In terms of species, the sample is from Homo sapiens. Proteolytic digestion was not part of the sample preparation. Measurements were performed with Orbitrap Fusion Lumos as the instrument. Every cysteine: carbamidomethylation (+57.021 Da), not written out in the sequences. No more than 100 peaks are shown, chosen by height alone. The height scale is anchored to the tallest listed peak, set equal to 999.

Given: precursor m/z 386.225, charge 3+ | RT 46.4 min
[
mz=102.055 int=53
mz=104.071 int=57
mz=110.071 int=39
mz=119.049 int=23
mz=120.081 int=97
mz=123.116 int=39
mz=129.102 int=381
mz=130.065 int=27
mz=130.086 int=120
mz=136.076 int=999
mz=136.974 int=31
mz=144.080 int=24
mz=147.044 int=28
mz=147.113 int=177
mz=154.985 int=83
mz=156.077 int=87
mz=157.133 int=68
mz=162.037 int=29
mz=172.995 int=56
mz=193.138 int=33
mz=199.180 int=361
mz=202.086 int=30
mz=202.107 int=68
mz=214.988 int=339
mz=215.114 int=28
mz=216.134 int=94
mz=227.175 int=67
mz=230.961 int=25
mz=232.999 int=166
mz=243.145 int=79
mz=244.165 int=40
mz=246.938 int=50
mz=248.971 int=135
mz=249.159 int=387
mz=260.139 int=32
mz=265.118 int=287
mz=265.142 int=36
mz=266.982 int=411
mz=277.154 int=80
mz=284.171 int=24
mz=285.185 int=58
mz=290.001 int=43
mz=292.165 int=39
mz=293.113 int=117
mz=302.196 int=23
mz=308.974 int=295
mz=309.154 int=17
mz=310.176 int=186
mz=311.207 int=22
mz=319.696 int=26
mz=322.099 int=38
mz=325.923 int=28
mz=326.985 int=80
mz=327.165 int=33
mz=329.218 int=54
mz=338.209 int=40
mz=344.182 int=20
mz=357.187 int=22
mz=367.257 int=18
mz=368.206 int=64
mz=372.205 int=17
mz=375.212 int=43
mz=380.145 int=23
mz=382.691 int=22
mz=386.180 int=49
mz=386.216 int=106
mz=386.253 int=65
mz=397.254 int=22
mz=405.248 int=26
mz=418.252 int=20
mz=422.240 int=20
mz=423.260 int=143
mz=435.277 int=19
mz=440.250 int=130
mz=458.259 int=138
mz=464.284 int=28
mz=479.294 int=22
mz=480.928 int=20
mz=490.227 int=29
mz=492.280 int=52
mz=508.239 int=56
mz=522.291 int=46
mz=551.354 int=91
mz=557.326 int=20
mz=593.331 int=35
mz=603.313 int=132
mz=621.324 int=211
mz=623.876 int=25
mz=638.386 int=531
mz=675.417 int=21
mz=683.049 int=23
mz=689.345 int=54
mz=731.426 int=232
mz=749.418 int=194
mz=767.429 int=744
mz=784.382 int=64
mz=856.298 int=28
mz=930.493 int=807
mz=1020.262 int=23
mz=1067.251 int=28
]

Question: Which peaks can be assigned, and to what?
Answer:
m/z 147.113: y1 +K
m/z 310.176: y2 +Y
m/z 423.260: y3 +L
m/z 551.354: y4 +K
m/z 638.386: y5 +S
m/z 319.696: y5 2+
m/z 767.429: y6 +E
m/z 930.493: y7 +Y
m/z 522.291: y8 2+ +L
m/z 227.175: b2 +LL
m/z 129.102: y1-H2O
m/z 130.086: y1-NH3
m/z 292.165: y2-H2O
m/z 405.248: y3-H2O
m/z 749.418: y6-H2O
m/z 375.212: y6-H2O 2+
m/z 199.180: a2
m/z 216.134: internal SK
m/z 249.159: internal LY-CO
m/z 265.118: internal YE-CO
m/z 277.154: internal LY
m/z 293.113: internal YE
m/z 311.207: internal SKL-H2O
m/z 329.218: internal SKL
m/z 380.145: internal YES
m/z 458.259: internal ESKL
m/z 492.280: internal SKLY
m/z 508.239: internal YESK
m/z 102.055: imm. E
m/z 136.076: imm. Y

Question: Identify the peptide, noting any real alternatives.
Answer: LLYESKLYK
Chance of being right: 0.99

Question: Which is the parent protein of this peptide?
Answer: Casein kinase I isoform alpha (CSNK1A1, P48729), residues 57 to 65.

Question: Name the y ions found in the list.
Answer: y1, y2, y3, y4, y5, y6, y7 and y8.

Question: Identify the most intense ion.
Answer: The m/z 136.076 peak is imm. Y, meaning the immonium ion of tyrosine.

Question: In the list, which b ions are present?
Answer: b2.